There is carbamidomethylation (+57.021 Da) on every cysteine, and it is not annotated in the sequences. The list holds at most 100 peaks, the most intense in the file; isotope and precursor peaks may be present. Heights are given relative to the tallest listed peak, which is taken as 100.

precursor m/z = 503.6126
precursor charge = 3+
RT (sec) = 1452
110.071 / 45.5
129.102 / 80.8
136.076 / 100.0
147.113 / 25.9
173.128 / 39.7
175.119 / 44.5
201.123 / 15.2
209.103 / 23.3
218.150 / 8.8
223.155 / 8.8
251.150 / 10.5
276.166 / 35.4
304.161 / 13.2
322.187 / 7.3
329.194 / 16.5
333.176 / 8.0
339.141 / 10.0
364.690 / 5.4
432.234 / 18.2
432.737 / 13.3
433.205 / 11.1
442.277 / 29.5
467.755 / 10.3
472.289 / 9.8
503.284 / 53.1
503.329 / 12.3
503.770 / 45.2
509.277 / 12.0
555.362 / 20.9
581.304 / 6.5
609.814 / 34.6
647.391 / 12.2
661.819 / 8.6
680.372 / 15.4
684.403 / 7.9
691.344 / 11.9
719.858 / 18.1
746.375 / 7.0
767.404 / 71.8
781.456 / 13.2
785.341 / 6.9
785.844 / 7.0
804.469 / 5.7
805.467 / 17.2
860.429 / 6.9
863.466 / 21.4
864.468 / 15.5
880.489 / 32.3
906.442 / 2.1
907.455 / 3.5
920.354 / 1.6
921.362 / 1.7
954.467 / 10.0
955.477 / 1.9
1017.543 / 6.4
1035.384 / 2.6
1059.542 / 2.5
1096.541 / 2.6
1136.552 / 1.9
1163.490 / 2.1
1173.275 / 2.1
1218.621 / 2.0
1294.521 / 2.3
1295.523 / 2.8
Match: AHIKYDPEIIGPR
Assignment confidence: 99%
PTMs: none | Formula: C69H109N19O19 | Calculated monoisotopic mass: 1507.8147 Da | Mass error: +0.8 ppm | Backbone bonds with an ion: 9 of 12 | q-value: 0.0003 | Observed mass: 1507.816 Da | Residues the ladder does not order: A1-H2, Y5-D6, G11-P12
Labelled peaks: immonium H at 110.071 | immonium Y at 136.076 | y1 at 175.119 | b2 at 209.103 | b3 at 322.187 | y3 at 329.194 | b6^2 at 364.690 | y4 at 442.277 | y5 at 555.362 | y6 at 684.403 | y7 at 781.456 | b8 at 954.467 | b8+i at 955.477 | y9 at 1059.542

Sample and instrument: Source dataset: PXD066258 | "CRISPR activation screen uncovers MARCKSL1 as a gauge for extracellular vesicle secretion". This one is from Homo sapiens. Cleaved with trypsin. Fragmentation | HCD.